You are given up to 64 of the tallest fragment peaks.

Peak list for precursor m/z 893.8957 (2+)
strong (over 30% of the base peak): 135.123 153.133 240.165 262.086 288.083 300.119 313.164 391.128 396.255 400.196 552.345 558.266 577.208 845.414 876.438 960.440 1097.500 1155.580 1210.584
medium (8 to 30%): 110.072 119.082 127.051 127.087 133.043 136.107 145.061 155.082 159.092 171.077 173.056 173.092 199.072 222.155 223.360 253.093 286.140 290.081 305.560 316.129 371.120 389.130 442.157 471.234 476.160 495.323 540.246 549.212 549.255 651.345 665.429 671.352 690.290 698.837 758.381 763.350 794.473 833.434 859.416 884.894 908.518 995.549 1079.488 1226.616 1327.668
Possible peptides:
1. TC[+57.0215]EWIHDSSLSASC[+57.0215]K[+6.0201] (confidence 99%)
Molecular formula: C67[13C]6H113N21O27S2
Monoisotopic mass: 1785.7757 Da
Share of listed intensity explained: 53%
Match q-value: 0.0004
Organism: Mus musculus
Observed mass: 1785.777 Da
Ions assigned:
y1 153.13
y2 313.16
y3 400.20
y4 471.23
y5 558.27
y6 671.35
y7 758.38
y8 845.41
y9 960.44
y10 1097.50
y10 2+ 549.26
y11 1210.58
y12 2+ 698.84
y13 2+ 763.35
b2 262.09
b3 391.13
b4 577.21
b5 690.29
y1-H2O 135.12
y1-NH3 136.11
y10-H2O 1079.49
a4 549.21
p-H2O 2+ 884.89
internal HD 253.09
internal C[+57.0215]E 290.08
internal EW 316.13
internal C[+57.0215]EW 476.16
H immonium 110.07
C(cam) immonium 133.04
W immonium 159.09

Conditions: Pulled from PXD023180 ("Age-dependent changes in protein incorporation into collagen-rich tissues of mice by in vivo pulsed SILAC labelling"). Species of origin: Mus musculus. Sample details: treatment: pulsed SILAC heavy lysine diet. The digesting enzyme was trypsin. Peptide fragmentation: HCD.